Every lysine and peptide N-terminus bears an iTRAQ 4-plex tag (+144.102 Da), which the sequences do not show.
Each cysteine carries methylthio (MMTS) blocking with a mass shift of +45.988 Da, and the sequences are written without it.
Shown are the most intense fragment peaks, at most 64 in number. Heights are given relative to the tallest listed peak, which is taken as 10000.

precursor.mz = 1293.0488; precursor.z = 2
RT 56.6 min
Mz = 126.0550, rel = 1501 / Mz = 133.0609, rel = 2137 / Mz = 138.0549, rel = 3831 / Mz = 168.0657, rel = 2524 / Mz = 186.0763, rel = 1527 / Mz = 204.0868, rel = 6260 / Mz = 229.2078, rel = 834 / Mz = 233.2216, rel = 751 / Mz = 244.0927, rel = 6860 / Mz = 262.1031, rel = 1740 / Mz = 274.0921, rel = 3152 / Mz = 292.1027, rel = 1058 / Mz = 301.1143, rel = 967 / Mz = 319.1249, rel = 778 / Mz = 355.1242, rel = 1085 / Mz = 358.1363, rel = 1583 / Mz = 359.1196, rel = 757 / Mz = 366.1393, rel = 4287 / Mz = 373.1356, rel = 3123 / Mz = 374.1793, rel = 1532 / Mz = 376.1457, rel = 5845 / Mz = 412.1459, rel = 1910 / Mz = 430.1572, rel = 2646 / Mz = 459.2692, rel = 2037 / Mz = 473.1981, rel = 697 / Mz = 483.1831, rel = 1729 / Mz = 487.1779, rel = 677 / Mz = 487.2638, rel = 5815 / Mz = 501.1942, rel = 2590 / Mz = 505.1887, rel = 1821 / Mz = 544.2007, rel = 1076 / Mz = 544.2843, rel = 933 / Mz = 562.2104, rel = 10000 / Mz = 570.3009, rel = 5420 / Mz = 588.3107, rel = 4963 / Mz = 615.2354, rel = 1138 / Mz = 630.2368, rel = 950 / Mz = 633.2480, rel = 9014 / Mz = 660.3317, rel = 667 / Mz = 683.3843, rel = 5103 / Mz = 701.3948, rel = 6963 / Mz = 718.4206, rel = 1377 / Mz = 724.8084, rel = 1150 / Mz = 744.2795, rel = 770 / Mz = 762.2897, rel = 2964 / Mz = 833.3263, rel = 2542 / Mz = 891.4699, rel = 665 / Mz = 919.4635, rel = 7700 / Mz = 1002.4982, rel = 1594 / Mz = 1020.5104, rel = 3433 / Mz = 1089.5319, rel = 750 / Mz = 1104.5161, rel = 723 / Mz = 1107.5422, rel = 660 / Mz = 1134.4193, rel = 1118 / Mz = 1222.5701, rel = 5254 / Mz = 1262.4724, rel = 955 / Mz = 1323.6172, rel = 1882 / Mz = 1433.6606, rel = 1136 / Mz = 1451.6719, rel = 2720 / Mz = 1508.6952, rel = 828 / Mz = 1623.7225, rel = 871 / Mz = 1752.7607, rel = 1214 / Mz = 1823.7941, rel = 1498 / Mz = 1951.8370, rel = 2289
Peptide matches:
1. DNLTLW[Dioxidation]TSDTQGDEAEAGEGGEN (confidence 90%)
Modified residues: dioxidation on W6
Molecular formula: C101[13C]3H157N28[15N]O48
Calculated mass: 2584.0807 Da
Protein: 14-3-3 protein zeta/delta (Ywhaz, P63101)
Position in protein: 223-245
Species: Mus musculus
Measured neutral mass: 2584.083 Da
Order not shown by the fragments: D1-N2
Peak identities: 133.0609 (y1); 262.1031 (y2); 319.1249 (y3); 376.1457 (y4); 505.1887 (y5); 562.2104 (y6); 633.2480 (y7); 762.2897 (y8); 833.3263 (y9); 1134.4193 (y12); 1262.4724 (y13); 374.1793 (b2); 487.2638 (b3); 588.3107 (b4); 701.3948 (b5); 919.4635 (b6); 1020.5104 (b7); 1107.5422 (b8); 1222.5701 (b9); 1323.6172 (b10); 1451.6719 (b11); 1508.6952 (b12); 1623.7225 (b13); 1752.7607 (b14); 1823.7941 (b15); 244.0927 (y2-H2O); 301.1143 (y3-H2O); 358.1363 (y4-H2O); 359.1196 (y4-NH3); 487.1779 (y5-H2O); 544.2007 (y6-H2O); 615.2354 (y7-H2O); 744.2795 (y8-H2O); 570.3009 (b4-H2O); 683.3843 (b5-H2O); 1002.4982 (b7-H2O); 1089.5319 (b8-H2O); 1433.6606 (b11-H2O); 459.2692 (a3); 891.4699 (a6); 373.1356 (internal GDEA); 430.1572 (internal QGDE)

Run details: Source organism: Mus musculus. The sample: strain: 129S1 background; material: striatal synaptosomes; itraq channels: wild type and Igf2 enhancer knockout striatum pools. Digestion protease: trypsin. Tandem mass spectra were obtained on Q Exactive.